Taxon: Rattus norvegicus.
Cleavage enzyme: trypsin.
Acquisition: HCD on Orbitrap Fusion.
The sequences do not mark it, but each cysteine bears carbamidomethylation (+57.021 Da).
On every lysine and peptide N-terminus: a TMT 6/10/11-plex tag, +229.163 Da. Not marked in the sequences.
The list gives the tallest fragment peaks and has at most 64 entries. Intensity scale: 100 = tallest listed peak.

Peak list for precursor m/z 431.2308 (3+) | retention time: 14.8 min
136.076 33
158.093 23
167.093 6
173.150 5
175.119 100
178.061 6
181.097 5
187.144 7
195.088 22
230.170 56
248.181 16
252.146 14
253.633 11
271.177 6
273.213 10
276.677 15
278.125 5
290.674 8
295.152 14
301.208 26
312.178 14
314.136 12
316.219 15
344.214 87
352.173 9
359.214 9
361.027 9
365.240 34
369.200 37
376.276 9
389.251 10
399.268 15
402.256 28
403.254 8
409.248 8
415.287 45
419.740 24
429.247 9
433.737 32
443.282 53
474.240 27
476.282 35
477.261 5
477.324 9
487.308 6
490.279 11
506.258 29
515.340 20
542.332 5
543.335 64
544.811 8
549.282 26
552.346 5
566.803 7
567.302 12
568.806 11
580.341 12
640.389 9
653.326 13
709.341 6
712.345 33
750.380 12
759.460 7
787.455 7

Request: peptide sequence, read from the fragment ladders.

Converting the precursor at m/z 431.2308 (3+) to neutral mass gives 1290.671 Da.

The y series goes from the C-terminus, and its starting value is water plus a proton (19.018):
y1 175.119: +156.101 = R
y3 389.251: +214.132 = maybe L/I + T; order not shown
y4 549.282: +160.031 = C(+57.02)
y5 712.345: +163.063 = Y
Beyond the last y ion, up to the whole peptide (MH+): 579.33 = an unresolved gap

The b-ion series, read from the N-terminus, with a start of 1.007 (one proton):
b1 344.214: +343.207 = N with the terminal +229.16
b2 443.282: +99.068 = V
b3 580.341: +137.059 = H

What the steps support is NVHYC[214.132 Da]R; they leave the rest open.

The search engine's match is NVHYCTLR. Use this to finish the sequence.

- TL: calculated 214.132, observed 214.132
Calculated mass 1290.671 Da; observed 1290.671 Da.

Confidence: 99%
Explained peaks: 175.12 y1, 389.25 y3, 549.28 y4, 712.35 y5, 344.21 b1, 443.28 b2, 580.34 b3, 290.67 b3++, 158.09 y1-NH3, 271.18 y2-NH3, 316.22 a1, 415.29 a2, 552.35 a3, 136.08 Imm-Y, 230.17 tag ion
Another precursor seems to contribute: AELPFHGHR (3+, m/z 431.57): 312.18 y2, 369.20 y3, 506.26 y4, 543.34 b3, 640.39 b4, 653.33 y5, 750.38 y6, 787.46 b5